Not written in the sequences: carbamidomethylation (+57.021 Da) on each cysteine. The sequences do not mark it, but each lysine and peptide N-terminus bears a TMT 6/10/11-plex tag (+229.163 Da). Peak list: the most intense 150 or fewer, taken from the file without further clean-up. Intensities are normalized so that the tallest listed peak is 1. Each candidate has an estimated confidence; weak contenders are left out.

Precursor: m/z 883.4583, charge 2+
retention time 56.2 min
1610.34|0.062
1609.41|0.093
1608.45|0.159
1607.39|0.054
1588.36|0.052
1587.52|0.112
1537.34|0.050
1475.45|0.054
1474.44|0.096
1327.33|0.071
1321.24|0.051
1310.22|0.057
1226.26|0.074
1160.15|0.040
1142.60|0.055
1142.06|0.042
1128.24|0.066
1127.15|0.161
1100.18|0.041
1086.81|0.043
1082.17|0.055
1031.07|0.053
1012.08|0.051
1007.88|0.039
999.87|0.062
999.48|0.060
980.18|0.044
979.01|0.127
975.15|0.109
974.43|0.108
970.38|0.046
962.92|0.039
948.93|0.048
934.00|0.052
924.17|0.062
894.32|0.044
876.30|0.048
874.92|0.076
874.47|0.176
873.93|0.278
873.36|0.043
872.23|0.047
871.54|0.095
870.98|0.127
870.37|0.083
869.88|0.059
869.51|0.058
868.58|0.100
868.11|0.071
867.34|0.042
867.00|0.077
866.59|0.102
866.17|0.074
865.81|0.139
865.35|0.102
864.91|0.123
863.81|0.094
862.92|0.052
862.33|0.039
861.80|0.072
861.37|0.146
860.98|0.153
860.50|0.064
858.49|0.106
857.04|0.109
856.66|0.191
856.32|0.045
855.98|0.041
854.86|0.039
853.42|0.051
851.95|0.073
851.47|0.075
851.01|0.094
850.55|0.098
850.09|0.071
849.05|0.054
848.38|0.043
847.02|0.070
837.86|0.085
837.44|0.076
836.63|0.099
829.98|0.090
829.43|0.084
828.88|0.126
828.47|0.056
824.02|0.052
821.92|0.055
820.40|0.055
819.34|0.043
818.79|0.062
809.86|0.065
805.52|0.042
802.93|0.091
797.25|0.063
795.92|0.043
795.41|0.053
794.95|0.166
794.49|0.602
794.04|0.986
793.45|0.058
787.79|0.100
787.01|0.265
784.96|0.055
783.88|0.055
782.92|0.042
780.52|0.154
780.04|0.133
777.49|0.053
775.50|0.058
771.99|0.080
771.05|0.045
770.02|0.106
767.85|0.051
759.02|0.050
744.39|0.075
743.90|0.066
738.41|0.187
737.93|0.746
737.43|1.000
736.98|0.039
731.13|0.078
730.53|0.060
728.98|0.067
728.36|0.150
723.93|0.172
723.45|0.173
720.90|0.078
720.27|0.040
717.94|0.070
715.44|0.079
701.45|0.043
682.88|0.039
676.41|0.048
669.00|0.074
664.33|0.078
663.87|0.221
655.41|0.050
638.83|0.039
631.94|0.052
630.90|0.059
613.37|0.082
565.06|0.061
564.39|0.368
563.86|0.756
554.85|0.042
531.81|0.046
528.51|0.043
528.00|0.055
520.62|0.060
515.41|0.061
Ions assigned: 979.01: y9, 1321.24: y12, 531.81: b3, 630.90: b4, 787.01: b5, 1127.15: b9, 563.86: b9^2, 1226.26: b10, 1327.33: b11, 1474.44: b12, 737.43: b12^2, 1587.52: b13, 794.04: b13^2, 770.02: b5-NH3, 924.17: b7-NH3, 771.05: b5-NH3 isotope, 980.18: y9 isotope, 1128.24: b9 isotope, 1475.45: b12 isotope, 1588.36: b13 isotope
Proposed peptide: SQSVRPGADVTFIC - 0.95
Mods: only the fixed ones
Calculated mass: 1764.9032 Da
Bond coverage: 9 of 13
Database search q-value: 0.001
Precursor neutral mass: 1764.902 Da
Specificity: one end was not made by the enzyme
Order not fixed by the main ion series: S1-Q2, P6-D9

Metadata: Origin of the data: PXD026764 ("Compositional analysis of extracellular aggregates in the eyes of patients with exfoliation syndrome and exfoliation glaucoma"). Organism(s): Homo sapiens. Sample conditions: material: lens capsule; fraction: 21% acetonitrile elution step. The protease used was trypsin. Acquired on Orbitrap Fusion with CID. Fragment m/z values are accurate only to about 0.5.